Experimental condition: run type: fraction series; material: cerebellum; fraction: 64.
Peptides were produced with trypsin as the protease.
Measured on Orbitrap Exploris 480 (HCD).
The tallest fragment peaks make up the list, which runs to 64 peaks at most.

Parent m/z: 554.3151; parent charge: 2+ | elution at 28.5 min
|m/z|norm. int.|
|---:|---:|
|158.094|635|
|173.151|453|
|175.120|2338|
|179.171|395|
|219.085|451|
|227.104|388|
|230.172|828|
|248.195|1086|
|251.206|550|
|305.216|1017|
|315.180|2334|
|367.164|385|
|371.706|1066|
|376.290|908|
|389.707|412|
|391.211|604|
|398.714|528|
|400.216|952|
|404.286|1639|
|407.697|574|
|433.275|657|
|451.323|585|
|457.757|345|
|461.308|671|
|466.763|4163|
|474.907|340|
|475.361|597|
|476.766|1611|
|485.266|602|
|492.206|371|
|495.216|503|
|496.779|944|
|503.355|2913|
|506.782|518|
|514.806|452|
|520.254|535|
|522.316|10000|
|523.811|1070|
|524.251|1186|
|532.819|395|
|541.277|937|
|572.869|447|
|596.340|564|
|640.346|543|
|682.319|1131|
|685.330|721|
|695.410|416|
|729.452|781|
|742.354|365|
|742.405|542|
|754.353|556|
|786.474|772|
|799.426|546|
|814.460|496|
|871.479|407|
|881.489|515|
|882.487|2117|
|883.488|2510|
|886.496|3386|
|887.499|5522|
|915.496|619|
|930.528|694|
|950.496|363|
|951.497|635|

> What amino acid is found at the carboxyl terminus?
R (arginine).

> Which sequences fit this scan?
[TMTpro]-VVPEGM[Oxidation]R 0.98

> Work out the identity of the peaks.
175.120 is y1+, 404.286 is b1+, 503.355 is b2+, 729.452 is b4+, 786.474 is b5+, 158.094 is y1-NH3+, 315.180 is y3-CH4SO+, 541.277 is y5-CH4SO+, 640.346 is y6-CH4SO+, 915.496 is b6-H2O+, 376.290 is a1+, 475.361 is a2+, 522.316 is precursor-CH4SO++, 305.216 is tag ion

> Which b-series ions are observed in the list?
b1, b2, b4 and b5.